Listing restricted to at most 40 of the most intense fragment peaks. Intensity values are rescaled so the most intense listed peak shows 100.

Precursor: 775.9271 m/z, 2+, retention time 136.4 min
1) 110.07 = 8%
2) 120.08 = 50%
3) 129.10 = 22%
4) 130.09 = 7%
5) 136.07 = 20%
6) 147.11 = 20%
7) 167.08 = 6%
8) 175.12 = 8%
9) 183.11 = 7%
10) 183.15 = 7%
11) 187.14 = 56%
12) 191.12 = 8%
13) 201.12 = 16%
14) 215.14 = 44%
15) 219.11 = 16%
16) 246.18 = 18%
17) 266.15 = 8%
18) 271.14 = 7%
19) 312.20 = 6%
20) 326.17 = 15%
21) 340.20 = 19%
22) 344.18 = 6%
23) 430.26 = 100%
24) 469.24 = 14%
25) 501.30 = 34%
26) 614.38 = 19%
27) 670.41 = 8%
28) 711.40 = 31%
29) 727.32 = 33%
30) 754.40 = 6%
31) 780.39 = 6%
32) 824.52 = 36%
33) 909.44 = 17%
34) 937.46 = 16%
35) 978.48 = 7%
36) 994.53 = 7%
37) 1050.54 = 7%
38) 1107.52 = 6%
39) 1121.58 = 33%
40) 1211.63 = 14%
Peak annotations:
y1 +K: 147.11
y8: 937.46
y8++: 469.24
y9 +L: 1050.54
y10 +A: 1121.58
b2 +TL: 215.14
b4 +SK: 430.26
b5 +A: 501.30
b6 +L: 614.38
y1-H2O: 129.10
y1-NH3: 130.09
a2: 187.14
int(LS-H2O): 183.11
int(LS): 201.12
Candidate sequences:
#1 TLSKALTPALC[Trioxidation]KEK [35%]
#2 other [65%]
Precursor neutral mass: 1549.840 Da

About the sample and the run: This sample is of Saccharomyces cerevisiae origin. Conditions of this sample: material: whole cell lysate, affinity pulldown eluate; medium: YPD; time: mid-exponential phase. For digestion, trypsin was used. MS/MS acquired on Q Exactive.